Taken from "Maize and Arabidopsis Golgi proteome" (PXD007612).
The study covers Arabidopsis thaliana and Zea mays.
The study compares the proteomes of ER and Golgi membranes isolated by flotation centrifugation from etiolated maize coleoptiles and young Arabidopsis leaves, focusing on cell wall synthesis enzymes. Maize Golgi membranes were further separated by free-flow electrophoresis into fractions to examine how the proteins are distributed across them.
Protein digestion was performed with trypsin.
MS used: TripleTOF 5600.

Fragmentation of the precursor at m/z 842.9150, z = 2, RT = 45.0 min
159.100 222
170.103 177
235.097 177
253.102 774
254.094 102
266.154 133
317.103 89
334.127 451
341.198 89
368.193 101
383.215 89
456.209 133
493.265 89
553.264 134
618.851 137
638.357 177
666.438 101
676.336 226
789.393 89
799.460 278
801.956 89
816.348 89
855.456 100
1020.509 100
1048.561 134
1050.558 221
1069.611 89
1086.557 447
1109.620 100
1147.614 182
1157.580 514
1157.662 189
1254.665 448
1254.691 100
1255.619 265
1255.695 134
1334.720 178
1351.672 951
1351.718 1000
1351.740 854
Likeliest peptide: WM[Oxidation]PPATGELRPEVW 0.90
Chemical formula: C78H113N19O21S
Calculated mass: 1683.8079 Da
Error: +4.5 ppm
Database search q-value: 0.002
Observed mass: 1683.815 Da
Fragment assignments:
* 266.154 = internal-PPA
* 334.127 = b2
* 456.209 = internal-PATGE
* 493.265 = y8++
* 553.264 = internal-PPATGE
* 799.460 = y6
* 1086.557 = y9
* 1254.665 = y11
* 1351.718 = y12